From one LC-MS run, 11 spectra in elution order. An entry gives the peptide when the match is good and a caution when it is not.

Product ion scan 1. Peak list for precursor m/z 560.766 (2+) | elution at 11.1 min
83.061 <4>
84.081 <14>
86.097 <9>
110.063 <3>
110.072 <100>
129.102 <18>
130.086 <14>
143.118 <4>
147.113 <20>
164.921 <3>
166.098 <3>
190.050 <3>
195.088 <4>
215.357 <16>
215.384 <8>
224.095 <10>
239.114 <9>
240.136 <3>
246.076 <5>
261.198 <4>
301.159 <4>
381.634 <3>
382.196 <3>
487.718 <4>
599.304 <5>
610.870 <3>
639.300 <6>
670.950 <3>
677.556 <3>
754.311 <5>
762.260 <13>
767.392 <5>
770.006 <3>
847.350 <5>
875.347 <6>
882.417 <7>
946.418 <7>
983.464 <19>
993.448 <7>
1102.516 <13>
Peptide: HTDQEELVK with a sodium ion in place of a proton (+21.982 Da); the site is not settled
Confidence: 0.90
Assigned peaks: 84.081 Imm-K-NH3, 86.097 Imm-L/I, 110.072 Imm-H, 129.102 y1-H2O, 130.086 y1-NH3, 147.113 y1, 239.114 b2, 381.634 b6^2, 487.718 b8^2, 762.260 b6, 767.392 y6, 847.350 a7, 875.347 b7, 882.417 y7, 983.464 y8

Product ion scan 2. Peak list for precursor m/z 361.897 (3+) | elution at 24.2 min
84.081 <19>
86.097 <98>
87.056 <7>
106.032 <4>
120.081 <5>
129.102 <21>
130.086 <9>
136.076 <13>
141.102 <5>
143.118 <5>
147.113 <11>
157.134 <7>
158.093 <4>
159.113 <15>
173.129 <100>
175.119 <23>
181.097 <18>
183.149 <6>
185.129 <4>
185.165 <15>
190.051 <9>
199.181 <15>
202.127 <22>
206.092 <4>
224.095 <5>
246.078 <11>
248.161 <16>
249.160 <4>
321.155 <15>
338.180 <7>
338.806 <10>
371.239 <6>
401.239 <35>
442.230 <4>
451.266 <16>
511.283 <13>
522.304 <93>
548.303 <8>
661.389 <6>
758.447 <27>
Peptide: IIVPLKD(+57.02)TK
Confidence: 0.45
Also possible: IIVPLK(+57.02)DTK (0.30); something else (0.25)
Same sequence; the site is what is uncertain.
Assigned peaks (top candidate): 84.081 Imm-K-NH3, 86.097 Imm-L/I, 129.102 y1-H2O, 130.086 y1-NH3, 147.113 y1, 199.181 a2, 248.161 y2, 548.303 y4, 661.389 y5, 758.447 y6

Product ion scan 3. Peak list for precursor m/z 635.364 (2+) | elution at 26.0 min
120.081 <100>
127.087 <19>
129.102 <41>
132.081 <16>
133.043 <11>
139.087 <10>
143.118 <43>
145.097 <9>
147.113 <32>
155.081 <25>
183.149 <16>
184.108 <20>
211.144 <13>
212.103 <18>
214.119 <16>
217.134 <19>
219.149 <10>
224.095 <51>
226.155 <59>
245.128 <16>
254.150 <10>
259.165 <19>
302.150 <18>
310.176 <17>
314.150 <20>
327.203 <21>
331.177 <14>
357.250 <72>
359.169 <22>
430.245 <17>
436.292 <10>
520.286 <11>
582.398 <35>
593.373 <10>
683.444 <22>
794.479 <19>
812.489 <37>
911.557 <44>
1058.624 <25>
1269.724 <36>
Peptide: (+57.02)-GPFVETPKPIK
Confidence: 0.65
Also possible: something else (0.35)
Assigned peaks: 120.081 Imm-F, 129.102 y1-H2O, 147.113 y1, 183.149 int PI-CO, 184.108 a2, 211.144 int PI, 212.103 b2, 217.134 int PF-CO, 226.155 int PK, 245.128 int PF, 327.203 int TPK, 331.177 a3, 357.250 y3, 359.169 b3, 436.292 int PKPI, 582.398 y5, 683.444 y6, 794.479 y7-H2O, 812.489 y7, 911.557 y8, 1058.624 y9, 1269.724 p

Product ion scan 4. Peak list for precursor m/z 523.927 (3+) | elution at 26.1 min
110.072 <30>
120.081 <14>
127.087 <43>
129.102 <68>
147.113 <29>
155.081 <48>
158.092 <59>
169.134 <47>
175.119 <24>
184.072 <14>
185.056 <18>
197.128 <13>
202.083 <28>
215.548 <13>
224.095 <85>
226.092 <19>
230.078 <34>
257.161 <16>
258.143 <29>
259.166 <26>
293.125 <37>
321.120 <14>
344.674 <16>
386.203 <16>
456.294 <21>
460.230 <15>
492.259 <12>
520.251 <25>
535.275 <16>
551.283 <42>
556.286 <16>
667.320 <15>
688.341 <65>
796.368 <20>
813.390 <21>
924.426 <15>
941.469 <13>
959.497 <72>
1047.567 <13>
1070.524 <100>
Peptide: (+57.02)-GDGPVQGTIHFEQK
Confidence: 0.35
Also possible: something else (0.65)
Assigned peaks: 110.072 Imm-H, 120.081 Imm-F, 127.087 int GP-CO, 129.102 y1-H2O, 147.113 y1, 155.081 int GP, 169.134 int PV-CO, 197.128 int PV, 202.083 a2, 230.078 b2, 257.161 y2-H2O, 258.143 y2-NH3, 344.674 y5^2, 386.203 y3-H2O, 535.275 y9-H2O^2, 551.283 y4, 688.341 y5, 959.497 y8, 1070.524 y9-NH3

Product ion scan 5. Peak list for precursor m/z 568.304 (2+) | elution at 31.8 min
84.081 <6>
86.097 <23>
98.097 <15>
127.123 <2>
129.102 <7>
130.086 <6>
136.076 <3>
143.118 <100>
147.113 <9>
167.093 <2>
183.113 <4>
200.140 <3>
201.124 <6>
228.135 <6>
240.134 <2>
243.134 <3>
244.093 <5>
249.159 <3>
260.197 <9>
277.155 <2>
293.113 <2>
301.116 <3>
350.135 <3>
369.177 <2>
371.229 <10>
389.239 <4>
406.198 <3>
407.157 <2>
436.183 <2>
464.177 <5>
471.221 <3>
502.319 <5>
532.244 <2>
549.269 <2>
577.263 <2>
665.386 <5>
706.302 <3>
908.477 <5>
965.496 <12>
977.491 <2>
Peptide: (+57.02)-IGGGEYIELK
Confidence: 0.75
Also possible: something else (0.25)
Assigned peaks: 84.081 Imm-K-NH3, 86.097 Imm-L/I, 129.102 y1-H2O, 130.086 y1-NH3, 136.076 Imm-Y, 143.118 a1, 147.113 y1, 200.140 a2, 228.135 b2, 243.134 int IE, 244.093 int GGE, 249.159 int YI-CO, 260.197 y2, 277.155 int YI, 293.113 int EY, 301.116 int GGGE, 350.135 int GEY, 371.229 y3-H2O, 389.239 y3, 406.198 int EYI, 407.157 int GGEY, 471.221 b5, 502.319 y4, 665.386 y5, 908.477 y8, 965.496 y9

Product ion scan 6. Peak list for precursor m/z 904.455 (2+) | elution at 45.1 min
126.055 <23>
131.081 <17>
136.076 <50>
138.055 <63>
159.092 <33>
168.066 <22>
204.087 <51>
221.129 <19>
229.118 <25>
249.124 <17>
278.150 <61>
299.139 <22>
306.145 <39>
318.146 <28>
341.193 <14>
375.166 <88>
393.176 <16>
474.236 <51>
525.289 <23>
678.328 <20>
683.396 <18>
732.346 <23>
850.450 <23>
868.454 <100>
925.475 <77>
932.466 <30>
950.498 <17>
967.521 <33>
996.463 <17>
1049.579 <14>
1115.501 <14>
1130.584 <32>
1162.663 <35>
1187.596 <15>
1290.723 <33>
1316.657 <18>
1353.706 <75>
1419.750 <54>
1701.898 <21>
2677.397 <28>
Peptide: (+57.02)-TFSVWYVPEVTGTHK
Confidence: 0.40
Also possible: something else (0.60)
Assigned peaks: 131.081 a1, 136.076 Imm-Y, 159.092 Imm-W, 229.118 int EV, 278.150 a2, 306.145 b2, 375.166 b3-H2O, 393.176 b3, 474.236 b4-H2O, 678.328 b5, 850.450 y8-H2O, 868.454 y8, 950.498 y9-NH3, 967.521 y9, 1130.584 y10, 1316.657 y11

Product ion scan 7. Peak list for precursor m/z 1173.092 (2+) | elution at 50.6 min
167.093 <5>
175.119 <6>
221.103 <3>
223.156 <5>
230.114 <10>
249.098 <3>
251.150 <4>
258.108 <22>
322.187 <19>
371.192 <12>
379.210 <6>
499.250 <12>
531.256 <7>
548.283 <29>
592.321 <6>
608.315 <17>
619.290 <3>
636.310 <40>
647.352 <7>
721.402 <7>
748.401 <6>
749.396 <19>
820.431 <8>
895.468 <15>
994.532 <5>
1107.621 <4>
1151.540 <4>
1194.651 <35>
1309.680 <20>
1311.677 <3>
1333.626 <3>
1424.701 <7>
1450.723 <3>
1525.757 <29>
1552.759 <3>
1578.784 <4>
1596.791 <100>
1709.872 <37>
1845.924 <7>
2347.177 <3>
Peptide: (+57.02)-AELQHIATDDSLVFTVPEFR
Confidence: 0.75
Also possible: something else (0.25)
Assigned peaks: 175.119 y1, 223.156 int HI-CO, 230.114 a2, 251.150 int HI, 258.108 b2, 322.187 y2, 371.192 b3, 379.210 int LQH, 499.250 b4, 531.256 y4-NH3, 548.283 y4, 608.315 a5, 619.290 b5-NH3, 636.310 b5, 647.352 y5, 721.402 a6, 748.401 y6, 749.396 b6, 820.431 b7, 895.468 y7, 994.532 y8, 1107.621 y9, 1151.540 b10, 1194.651 y10, 1309.680 y11, 1424.701 y12, 1450.723 b13, 1525.757 y13, 1578.784 y14-H2O, 1596.791 y14, 1709.872 y15

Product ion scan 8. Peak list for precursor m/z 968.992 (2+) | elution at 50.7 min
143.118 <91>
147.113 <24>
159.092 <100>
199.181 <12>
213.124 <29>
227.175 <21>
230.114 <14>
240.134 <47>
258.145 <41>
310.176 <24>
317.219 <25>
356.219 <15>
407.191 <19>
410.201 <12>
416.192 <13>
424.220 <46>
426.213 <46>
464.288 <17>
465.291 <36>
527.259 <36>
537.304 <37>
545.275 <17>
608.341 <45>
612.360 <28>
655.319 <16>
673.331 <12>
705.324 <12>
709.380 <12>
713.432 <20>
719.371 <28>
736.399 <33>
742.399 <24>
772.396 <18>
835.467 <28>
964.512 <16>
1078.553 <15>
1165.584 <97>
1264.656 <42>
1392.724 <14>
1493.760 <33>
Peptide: (+57.02)-LSWTQVSNEVQALNYK
Confidence: 0.70
Also possible: something else (0.30)
Assigned peaks: 143.118 a1, 147.113 y1, 159.092 Imm-W, 230.114 int TQ, 240.134 b2-H2O, 258.145 b2, 310.176 y2, 407.191 y3-NH3, 416.192 int WTQ, 424.220 y3, 426.213 b3-H2O, 527.259 b4-H2O, 537.304 y4, 545.275 b4, 608.341 y5, 655.319 b5-H2O, 673.331 b5, 719.371 y6-NH3, 736.399 y6, 772.396 b6, 835.467 y7, 964.512 y8, 1078.553 y9, 1165.584 y10, 1264.656 y11, 1392.724 y12, 1493.760 y13

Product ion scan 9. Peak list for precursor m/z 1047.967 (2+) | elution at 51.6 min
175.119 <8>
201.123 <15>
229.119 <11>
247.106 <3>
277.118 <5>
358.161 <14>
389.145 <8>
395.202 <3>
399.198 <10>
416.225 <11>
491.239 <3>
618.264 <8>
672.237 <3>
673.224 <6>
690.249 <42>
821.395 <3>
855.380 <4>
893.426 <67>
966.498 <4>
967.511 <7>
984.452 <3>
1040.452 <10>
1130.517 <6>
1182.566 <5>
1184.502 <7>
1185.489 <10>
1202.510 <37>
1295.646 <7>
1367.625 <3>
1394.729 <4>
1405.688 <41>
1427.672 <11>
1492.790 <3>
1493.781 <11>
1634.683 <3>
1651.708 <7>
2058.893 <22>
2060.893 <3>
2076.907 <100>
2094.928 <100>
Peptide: QYNFDGLNLDWQYPGSR with a sodium ion in place of a proton (+21.982 Da) (unlocalised)
Confidence: 0.40
Also possible: something else (0.60)
Assigned peaks: 175.119 y1, 389.145 b3-NH3, 399.198 y4-NH3, 416.225 y4, 672.237 b5-H2O, 673.224 b5-NH3, 690.249 b5, 893.426 y7, 1184.502 b10-H2O, 1185.489 b10-NH3, 1202.510 b10, 1405.688 y12, 2094.928 p

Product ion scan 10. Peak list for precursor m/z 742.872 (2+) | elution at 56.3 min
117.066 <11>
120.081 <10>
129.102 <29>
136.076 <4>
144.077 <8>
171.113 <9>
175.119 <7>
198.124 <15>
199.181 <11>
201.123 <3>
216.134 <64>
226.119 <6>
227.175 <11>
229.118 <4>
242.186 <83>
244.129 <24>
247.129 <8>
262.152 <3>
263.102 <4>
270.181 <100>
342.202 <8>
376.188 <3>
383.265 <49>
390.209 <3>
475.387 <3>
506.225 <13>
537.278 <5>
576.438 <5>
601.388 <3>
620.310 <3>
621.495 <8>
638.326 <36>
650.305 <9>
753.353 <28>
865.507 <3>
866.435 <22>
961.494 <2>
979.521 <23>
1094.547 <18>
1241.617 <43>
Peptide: (+57.02)-SVFDLIDTFQSR
Confidence: 0.70
Also possible: something else (0.30)
Assigned peaks: 117.066 a1, 120.081 Imm-F, 175.119 y1, 199.181 int LI-CO, 201.123 int DL-CO, 216.134 a2, 226.119 b2-H2O, 227.175 int LI, 229.118 int DL, 244.129 b2, 262.152 y2, 263.102 int FD, 342.202 int DLI, 376.188 int FDL, 390.209 y3, 506.225 b4, 537.278 y4, 620.310 y5-H2O, 638.326 y5, 753.353 y6, 866.435 y7, 979.521 y8, 1094.547 y9, 1241.617 y10

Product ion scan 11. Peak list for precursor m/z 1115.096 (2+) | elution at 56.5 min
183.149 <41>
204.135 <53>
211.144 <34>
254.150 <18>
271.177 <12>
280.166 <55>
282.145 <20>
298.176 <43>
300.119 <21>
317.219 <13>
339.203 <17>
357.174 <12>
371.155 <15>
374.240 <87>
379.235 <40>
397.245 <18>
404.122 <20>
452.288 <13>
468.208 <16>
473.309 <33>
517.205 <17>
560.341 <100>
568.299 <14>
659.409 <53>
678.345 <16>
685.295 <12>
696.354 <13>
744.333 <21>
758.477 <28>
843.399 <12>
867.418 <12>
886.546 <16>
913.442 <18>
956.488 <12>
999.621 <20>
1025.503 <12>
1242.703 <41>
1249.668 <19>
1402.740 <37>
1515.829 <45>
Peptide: unidentified

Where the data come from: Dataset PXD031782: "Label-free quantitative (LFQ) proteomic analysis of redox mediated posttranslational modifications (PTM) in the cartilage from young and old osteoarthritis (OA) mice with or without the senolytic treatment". The analysed material came from Mus musculus. Conditions of this sample: strain: C57BL/6; material: knee joint cartilage; health: osteoarthritis (anterior cruciate ligament transection). Proteins were proteolysed with trypsin. Acquired on Q Exactive HF.